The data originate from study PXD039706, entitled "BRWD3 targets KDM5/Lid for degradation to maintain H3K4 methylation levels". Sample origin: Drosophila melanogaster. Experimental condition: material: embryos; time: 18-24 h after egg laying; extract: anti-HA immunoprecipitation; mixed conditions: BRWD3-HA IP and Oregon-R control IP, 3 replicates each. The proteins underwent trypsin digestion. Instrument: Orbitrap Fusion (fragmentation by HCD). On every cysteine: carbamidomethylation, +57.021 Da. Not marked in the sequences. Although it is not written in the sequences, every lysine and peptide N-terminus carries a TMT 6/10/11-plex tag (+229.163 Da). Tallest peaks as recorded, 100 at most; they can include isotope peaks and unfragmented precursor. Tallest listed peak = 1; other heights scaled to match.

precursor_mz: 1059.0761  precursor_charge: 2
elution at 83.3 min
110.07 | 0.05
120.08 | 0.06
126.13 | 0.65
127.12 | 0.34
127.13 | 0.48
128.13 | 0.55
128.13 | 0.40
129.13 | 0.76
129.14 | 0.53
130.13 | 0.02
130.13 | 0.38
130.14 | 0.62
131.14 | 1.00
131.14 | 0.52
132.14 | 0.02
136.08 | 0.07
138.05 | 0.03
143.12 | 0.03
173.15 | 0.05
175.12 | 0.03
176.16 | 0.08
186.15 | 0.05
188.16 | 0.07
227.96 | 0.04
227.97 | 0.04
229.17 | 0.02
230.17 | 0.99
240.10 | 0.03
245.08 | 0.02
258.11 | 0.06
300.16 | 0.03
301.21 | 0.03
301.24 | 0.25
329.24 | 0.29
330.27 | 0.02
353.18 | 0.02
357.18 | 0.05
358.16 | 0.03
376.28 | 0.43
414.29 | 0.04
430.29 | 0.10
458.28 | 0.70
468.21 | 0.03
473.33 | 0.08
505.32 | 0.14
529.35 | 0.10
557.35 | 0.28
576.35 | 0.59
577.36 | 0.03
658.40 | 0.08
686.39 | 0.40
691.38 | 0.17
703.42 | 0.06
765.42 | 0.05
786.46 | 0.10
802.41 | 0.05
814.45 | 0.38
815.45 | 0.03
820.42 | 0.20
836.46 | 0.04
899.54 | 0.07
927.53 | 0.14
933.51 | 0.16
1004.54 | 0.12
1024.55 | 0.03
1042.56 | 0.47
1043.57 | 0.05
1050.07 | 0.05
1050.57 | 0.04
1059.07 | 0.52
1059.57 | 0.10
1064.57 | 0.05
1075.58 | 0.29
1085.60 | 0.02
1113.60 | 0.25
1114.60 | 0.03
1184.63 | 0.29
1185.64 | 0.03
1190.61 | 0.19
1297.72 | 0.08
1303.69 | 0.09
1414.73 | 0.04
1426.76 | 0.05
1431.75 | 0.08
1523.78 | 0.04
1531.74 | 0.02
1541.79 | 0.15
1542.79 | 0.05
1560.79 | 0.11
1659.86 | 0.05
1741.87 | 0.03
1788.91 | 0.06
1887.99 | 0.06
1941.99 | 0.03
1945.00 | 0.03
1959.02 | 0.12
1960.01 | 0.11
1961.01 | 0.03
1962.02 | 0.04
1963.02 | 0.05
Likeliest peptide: VEVEQLDAAIEDAEK (0.99)
Modifications: only the fixed ones | Formula: C86[13C]8H155N19[15N]2O33 | Calculated mass: 2116.1305 Da | Precursor mass error: +3.4 ppm | Share of listed intensity explained: 91% | Cleavages seen: 14 of 14 | From protein: 26S proteasome non-ATPase regulatory subunit 6 (Rpn7, Q9V3G7) | Position in protein: 79-93
Peaks accounted for: 126.13 = tag reporter, 127.12 = tag reporter, 127.13 = tag reporter, 128.13 = tag reporter, 128.13 = tag reporter, 129.13 = tag reporter, 129.14 = tag reporter, 130.13 = tag reporter, 130.13 = tag reporter, 130.14 = tag reporter, 131.14 = tag reporter, 131.14 = tag reporter, 132.14 = tag reporter isotope, 230.17 = whole tag, 240.10 = internal EQ-H2O, 245.08 = internal ED, 258.11 = internal EQ, 300.16 = internal LDA, 301.24 = a1, 329.24 = b1, 357.18 = internal VEQ, 358.16 = internal EVE, 376.28 = y1, 430.29 = a2, 458.28 = b2, 505.32 = y2, 529.35 = a3, 557.35 = b3, 576.35 = y3, 577.36 = y3 isotope, 658.40 = a4, 686.39 = b4, 691.38 = y4, 786.46 = a5, 802.41 = y5-H2O, 814.45 = b5, 815.45 = b5 isotope, 820.42 = y5, 899.54 = a6, 927.53 = b6, 933.51 = y6, 1004.54 = y7, 1024.55 = b7-H2O, 1042.56 = b7, 1043.57 = b7 isotope, 1050.07 = p-H2O^2, 1050.57 = p-H2O^2 isotope, 1059.07 = p^2, 1059.57 = p^2 isotope, 1075.58 = y8, 1085.60 = a8, 1113.60 = b8, 1114.60 = b8 isotope, 1184.63 = b9, 1185.64 = b9 isotope, 1190.61 = y9, 1297.72 = b10, 1303.69 = y10, 1414.73 = y11-NH3, 1426.76 = b11, 1431.75 = y11, 1523.78 = b12-H2O, 1541.79 = b12, 1542.79 = b12 isotope, 1560.79 = y12, 1659.86 = y13, 1741.87 = b14, 1788.91 = y14